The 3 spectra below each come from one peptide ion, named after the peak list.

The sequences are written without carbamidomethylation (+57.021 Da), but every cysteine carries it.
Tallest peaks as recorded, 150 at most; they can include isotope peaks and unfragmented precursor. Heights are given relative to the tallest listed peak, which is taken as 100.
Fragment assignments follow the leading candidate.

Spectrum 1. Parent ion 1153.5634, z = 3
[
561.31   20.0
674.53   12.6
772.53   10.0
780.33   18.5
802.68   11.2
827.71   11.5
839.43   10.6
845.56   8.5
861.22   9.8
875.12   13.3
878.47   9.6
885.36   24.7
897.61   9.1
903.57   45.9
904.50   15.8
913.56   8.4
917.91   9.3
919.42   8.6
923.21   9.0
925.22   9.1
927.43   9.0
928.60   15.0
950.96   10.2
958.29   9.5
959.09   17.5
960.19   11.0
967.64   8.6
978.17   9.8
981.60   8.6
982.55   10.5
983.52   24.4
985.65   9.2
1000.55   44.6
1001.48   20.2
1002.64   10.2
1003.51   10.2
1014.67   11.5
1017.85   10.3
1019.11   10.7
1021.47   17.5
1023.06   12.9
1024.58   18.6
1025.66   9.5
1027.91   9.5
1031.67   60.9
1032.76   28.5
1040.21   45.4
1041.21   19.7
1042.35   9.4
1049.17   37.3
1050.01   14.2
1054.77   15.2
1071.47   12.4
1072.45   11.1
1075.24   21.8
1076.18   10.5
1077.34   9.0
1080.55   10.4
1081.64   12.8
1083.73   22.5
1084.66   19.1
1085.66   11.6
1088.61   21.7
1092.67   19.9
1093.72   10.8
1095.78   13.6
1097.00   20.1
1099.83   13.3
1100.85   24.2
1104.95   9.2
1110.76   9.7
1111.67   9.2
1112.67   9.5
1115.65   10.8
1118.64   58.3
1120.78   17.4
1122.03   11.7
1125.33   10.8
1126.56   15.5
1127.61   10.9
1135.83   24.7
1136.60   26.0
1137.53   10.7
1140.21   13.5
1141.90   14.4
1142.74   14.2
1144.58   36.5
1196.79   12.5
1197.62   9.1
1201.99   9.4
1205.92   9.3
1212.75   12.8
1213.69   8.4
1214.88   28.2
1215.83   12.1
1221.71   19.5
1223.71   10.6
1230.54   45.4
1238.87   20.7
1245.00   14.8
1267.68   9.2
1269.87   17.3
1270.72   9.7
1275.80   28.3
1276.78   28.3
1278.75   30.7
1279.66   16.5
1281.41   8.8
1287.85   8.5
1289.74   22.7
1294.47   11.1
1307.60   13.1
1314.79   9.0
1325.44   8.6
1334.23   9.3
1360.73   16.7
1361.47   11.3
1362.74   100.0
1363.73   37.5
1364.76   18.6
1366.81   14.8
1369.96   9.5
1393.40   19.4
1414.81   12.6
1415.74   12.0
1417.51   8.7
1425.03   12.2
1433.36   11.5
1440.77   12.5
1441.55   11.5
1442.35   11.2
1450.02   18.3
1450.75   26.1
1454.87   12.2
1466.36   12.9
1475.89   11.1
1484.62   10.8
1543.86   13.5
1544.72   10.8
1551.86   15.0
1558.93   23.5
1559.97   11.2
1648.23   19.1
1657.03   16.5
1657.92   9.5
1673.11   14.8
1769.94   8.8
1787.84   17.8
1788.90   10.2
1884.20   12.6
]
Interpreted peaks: y5+ (561.31) | y6+ (674.53) | y8+ (903.57) | y9+ (1031.67) | y10+ (1144.58) | y11+ (1275.80) | y12+ (1362.74) | y14+ (1558.93) | y19++ (1023.06) | y20++ (1088.61) | y23++ (1230.54) | y24++ (1287.85) | b9+ (1000.55) | b13+ (1414.81) | b14++ (772.53) | b18++ (950.96) | b20++ (1049.17) | b21++ (1092.67) | b23++ (1214.88) | b24++ (1278.75) | b26++ (1393.40) | b27++ (1450.02) | b9-H2O+ (982.55) | b9-NH3+ (983.52) | b20-H2O++ (1040.21) | b31++ or y31-H2O++ (1657.03) | y8+ isotope (904.50) | b9+ isotope (1001.48) | y9+ isotope (1032.76) | y11+ isotope (1276.78) | y12+ isotope (1363.73) | b13+ isotope (1415.74) | y14+ isotope (1559.97)
Rank 1: QTRPTITSDPDAMEQDGGPVSMLQTQISDIVK
Probability correct: 99%
Chemical formula: C144H240N40O54S2
Bonds covered: 13 of 31
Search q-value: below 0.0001

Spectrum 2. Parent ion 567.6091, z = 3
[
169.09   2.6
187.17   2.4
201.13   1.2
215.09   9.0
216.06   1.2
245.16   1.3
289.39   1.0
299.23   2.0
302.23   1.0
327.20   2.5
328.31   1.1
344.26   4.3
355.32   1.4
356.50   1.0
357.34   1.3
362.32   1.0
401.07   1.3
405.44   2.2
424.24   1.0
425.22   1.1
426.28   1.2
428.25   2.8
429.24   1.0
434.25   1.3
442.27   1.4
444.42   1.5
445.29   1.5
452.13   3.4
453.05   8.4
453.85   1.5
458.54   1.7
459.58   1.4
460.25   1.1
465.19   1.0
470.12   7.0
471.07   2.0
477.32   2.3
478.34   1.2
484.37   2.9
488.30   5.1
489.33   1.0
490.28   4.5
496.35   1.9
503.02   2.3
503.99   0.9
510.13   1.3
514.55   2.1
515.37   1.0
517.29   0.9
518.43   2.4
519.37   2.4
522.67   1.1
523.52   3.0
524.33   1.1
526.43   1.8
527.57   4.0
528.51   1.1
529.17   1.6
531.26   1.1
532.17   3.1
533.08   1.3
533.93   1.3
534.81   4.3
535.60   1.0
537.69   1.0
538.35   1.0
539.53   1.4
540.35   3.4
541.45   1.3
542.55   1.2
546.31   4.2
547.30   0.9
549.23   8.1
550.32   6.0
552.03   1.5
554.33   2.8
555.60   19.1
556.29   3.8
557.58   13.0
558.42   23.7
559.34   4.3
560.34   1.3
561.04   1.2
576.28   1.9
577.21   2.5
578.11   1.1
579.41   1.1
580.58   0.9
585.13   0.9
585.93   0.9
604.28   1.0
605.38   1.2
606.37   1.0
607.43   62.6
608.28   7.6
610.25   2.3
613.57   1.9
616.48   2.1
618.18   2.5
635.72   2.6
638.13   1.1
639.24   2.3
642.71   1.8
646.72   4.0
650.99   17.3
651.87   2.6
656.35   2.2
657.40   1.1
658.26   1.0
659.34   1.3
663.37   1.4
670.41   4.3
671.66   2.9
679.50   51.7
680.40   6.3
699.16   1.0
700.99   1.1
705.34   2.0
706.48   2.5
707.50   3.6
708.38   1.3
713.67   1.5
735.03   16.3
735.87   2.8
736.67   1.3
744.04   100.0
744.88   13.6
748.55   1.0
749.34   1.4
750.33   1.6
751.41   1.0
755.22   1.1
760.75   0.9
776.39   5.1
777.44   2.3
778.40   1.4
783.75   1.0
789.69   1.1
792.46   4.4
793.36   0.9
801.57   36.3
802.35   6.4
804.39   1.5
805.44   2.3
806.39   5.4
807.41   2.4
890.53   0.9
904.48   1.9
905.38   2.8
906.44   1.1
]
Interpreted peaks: y12++ (607.43) | y13++ (650.99) | y14++ (679.50) | y15++ (744.04) | y16++ (801.57) | b2+ (215.09) | b3+ (344.26) | b5+ (488.30) | b7+ (656.35) | b12++ (549.23) | y15-H2O++ (735.03) | a2+ (187.17) | b5+ isotope (489.33) | b7+ isotope (657.40)
Rank 1: VDEGSPAEAAGLKEGDR
Probability correct: 99%
Chemical formula: C69H113N21O29
Bonds covered: 7 of 16
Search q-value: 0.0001

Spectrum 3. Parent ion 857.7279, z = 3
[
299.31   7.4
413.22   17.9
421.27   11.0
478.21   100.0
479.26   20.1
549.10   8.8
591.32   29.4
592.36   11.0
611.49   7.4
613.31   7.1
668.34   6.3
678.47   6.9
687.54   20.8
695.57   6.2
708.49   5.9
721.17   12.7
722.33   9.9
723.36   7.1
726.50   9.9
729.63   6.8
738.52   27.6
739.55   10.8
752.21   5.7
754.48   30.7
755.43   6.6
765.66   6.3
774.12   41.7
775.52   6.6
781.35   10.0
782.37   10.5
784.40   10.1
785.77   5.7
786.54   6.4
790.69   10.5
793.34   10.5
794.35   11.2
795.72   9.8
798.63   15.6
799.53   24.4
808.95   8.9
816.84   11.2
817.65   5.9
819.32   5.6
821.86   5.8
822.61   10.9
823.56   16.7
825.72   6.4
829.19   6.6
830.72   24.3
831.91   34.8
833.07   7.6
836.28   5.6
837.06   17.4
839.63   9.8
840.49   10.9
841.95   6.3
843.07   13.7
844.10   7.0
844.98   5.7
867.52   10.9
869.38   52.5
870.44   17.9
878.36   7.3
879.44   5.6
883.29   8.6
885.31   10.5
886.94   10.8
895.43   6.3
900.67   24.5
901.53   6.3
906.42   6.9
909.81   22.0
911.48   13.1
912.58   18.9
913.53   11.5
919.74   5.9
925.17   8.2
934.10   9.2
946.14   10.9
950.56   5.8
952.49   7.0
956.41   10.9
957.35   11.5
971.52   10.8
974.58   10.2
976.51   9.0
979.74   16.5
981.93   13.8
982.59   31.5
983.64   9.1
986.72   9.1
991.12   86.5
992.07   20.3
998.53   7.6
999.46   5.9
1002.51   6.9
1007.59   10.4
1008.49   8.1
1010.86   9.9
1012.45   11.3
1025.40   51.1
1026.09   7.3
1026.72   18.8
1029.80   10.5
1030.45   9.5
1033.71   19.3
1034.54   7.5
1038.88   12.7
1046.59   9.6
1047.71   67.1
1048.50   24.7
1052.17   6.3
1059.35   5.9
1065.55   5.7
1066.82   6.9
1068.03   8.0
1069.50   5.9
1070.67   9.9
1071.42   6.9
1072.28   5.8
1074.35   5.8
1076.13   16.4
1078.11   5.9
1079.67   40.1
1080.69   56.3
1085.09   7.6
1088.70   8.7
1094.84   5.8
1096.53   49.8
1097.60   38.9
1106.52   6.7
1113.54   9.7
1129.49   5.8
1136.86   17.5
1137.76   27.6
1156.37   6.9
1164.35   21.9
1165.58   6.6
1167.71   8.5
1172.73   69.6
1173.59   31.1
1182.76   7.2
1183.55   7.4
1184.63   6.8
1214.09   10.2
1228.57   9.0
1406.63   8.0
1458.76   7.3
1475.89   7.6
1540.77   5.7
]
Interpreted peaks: y3+ (421.27) | y4+ (478.21) | y5+ (591.32) | y6+ (754.48) | y7+ (869.38) | y8+ (982.59) | y9+ (1113.54) | y10+ (1228.57) | y12++ (738.52) | y13++ (774.12) | y14++ (830.72) | y15++ (886.94) | y16++ (952.49) | y21++ (1172.73) | b3+ (299.31) | b4+ (413.22) | b6+ (611.49) | b7+ (668.34) | b8+ (799.53) | b9+ (912.58) | b10+ (1025.40) | b11+ (1096.53) | b11++ (549.10) | b12+ (1183.55) | b14+ (1458.76) | b15++ (795.72) | b17++ (909.81) | b18++ (991.12) | b19++ (1047.71) | b20++ (1076.13) | b8-H2O+ (781.35) | b8-NH3+ (782.37) | b9-NH3+ (895.43) | b10-H2O+ (1007.59) | b16-H2O++ (843.07) | y4+ isotope (479.26) | y6+ isotope (755.43) | y7+ isotope (870.44) | b9+ isotope (913.53) | y8+ isotope (983.64) | b10-H2O+ isotope (1008.49) | b11+ isotope (1097.60) | b12+ isotope (1184.63)
Rank 1: NIANPTGMLLASCDMLDYIGCNK
Probability correct: 99%
Chemical formula: C107H175N29O36S4
Bonds covered: 18 of 22
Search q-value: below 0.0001

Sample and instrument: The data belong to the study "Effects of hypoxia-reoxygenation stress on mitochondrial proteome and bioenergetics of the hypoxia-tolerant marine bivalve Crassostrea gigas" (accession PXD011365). The sample derives from Magallana gigas. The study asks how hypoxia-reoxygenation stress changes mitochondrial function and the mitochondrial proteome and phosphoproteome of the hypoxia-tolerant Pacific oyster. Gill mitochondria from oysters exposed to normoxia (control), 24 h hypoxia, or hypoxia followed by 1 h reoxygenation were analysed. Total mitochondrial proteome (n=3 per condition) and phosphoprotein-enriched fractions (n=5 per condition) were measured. Protease: trypsin. The fragment scans are low resolution (about ±0.5 m/z).